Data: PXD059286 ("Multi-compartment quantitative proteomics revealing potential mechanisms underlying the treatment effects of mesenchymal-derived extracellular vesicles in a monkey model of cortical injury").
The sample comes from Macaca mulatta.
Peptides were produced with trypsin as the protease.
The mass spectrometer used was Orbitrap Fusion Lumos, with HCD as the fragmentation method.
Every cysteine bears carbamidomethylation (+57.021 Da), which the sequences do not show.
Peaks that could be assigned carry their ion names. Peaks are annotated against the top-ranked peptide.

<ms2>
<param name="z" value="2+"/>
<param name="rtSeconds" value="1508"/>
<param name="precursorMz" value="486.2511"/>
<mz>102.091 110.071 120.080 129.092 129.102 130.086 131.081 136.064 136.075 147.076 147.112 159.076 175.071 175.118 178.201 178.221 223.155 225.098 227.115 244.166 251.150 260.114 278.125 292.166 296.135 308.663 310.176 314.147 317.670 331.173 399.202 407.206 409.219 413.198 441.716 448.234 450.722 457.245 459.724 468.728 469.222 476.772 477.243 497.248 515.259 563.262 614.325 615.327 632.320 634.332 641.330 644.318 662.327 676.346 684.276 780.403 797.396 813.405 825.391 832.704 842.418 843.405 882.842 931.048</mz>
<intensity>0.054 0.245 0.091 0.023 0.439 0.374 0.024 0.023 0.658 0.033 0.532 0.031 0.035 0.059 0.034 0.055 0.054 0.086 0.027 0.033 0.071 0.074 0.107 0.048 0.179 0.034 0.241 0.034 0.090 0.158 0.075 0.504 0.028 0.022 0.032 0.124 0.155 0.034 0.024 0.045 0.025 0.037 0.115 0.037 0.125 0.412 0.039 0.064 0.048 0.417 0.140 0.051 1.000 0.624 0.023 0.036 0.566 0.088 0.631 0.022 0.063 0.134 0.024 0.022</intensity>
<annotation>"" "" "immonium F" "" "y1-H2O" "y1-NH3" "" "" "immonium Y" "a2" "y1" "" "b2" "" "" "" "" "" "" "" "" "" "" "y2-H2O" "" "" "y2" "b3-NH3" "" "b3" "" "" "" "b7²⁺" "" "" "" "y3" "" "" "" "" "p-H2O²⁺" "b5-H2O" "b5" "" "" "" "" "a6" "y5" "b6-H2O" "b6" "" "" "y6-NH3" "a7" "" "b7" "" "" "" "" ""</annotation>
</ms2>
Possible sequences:
1. SSRPSFYK, probability 99%
Molecular formula: C44H66N12O13; Error: +0.4 ppm; Share of listed intensity explained: 60%; Bonds covered: 5 of 7; Protein match: Plasminogen (PLG, P12545); Observed mass: 970.488 Da
Looks chimeric with: ASHLDCIR [z=2] - b2 159.076, y1 175.118, b3 296.135, b4 409.219, y3 448.234, y4 563.262, y5 676.346, b6 684.276, y6 813.405